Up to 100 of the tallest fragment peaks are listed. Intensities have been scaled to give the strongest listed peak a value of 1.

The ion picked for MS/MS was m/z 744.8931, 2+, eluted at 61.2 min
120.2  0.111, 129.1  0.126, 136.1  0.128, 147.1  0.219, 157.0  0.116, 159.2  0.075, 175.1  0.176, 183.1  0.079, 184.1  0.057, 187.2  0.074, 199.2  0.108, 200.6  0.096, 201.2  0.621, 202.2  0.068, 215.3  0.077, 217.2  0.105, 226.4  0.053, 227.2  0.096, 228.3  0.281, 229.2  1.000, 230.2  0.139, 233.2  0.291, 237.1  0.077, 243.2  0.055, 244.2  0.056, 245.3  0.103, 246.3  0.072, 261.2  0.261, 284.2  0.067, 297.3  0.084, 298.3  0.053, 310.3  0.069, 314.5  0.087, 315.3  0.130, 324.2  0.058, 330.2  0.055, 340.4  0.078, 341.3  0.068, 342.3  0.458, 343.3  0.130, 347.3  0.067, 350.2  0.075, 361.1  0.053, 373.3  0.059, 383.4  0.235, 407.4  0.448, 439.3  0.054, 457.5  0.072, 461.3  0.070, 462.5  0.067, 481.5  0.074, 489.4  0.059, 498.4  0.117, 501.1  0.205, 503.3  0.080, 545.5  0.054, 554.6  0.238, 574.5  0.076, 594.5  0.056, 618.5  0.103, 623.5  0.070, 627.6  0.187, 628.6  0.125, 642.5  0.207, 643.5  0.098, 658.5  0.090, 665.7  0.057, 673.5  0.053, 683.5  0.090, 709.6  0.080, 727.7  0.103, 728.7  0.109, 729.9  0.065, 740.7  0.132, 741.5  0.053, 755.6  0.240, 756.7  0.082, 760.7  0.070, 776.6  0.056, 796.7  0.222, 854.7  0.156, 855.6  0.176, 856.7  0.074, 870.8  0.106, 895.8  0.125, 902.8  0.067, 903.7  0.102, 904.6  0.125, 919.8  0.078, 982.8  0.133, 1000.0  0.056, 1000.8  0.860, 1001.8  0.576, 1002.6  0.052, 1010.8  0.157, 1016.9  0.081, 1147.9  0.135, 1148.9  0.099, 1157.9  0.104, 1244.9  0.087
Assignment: DILFPYIEDHVK (confident)
PTMs: none | Chemical formula: C71H105N15O20 | Calculated monoisotopic mass: 1487.7660 Da | Explained intensity: 43% | Bond coverage: 9 of 11 | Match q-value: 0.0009 | Residues whose order the peaks leave open: D1-I2, H10-V11
Peak assignments:
120.2,imm(F)
136.1,imm(Y)
147.1,y1
201.2,a2
228.3,y2-H2O
229.2,b2
314.5,a3
342.3,b3
383.4,y3
481.5,y4-NH3
489.4,b4
498.4,y4
501.1,y8++
574.5,y9++
627.6,y5
740.7,y6
741.5,y6 isotope
903.7,y7
982.8,y8-H2O
1000.8,y8
1001.8,y8 isotope
1147.9,y9
1148.9,y9 isotope

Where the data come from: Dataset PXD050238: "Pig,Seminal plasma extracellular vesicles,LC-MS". The material is from Sus scrofa domesticus. Sample conditions: strain: Yorkshire; material: seminal plasma extracellular vesicles; extract: ultracentrifugation-isolated vesicles, urea lysis, FASP trypsin digest. The protease here was trypsin. Instrument: Orbitrap Fusion, HCD. MS2 resolution: low (0.5 m/z tolerance).